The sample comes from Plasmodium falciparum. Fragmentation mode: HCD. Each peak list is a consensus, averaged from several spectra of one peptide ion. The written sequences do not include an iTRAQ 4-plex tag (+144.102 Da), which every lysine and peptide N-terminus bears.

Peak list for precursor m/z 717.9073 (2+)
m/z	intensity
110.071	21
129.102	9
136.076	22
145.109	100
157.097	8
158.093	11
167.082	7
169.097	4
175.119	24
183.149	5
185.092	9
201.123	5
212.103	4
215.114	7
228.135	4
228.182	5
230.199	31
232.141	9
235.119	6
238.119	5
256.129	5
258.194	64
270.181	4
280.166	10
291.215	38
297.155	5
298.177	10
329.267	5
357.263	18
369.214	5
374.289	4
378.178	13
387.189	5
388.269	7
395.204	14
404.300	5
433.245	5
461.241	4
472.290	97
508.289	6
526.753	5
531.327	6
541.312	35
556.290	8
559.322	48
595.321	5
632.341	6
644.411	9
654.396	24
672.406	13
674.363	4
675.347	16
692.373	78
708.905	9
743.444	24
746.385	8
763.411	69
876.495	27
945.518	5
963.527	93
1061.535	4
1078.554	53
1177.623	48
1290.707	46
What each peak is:
175.119 y1 +R
232.141 y2 +G
395.204 y3 +Y
508.289 y4 +I
595.321 y5 +S
692.373 y6 +P
763.411 y7 +A
876.495 y8 +I
963.527 y9 +S
1078.554 y10 +D
1177.623 y11 +V
258.194 b1 +L
357.263 b2 +V
472.290 b3 +D
559.322 b4 +S
672.406 b5 +I
743.444 b6 +A
158.093 y1-NH3
215.114 y2-NH3
378.178 y3-NH3
674.363 y6-H2O
675.347 y6-NH3
746.385 y7-NH3
945.518 y9-H2O
1061.535 y10-NH3
541.312 b4-H2O
654.396 b5-H2O
230.199 a1
329.267 a2
531.327 a4
644.411 a5
708.905 prec-H2O^2
157.097 int. PS-CO
167.082 int. PS-H2O
169.097 int. AP
185.092 int. PS
201.123 int. SI
238.119 int. APS-H2O
256.129 int. APS
280.166 int. PSI-H2O
298.177 int. PSI
369.214 int. SIAP
387.189 int. DSIA
461.241 int. PSIY
136.076 immonium Y
145.109 tag ion
Putative peptide: LVDSIAPSIYGR
How sure: very high, 99%
Modifications: only the fixed ones | Chemical formula: C62[13C]3H107N16[15N]O19 | Calculated monoisotopic mass: 1433.8000 Da | Order not fixed by the main ion series: none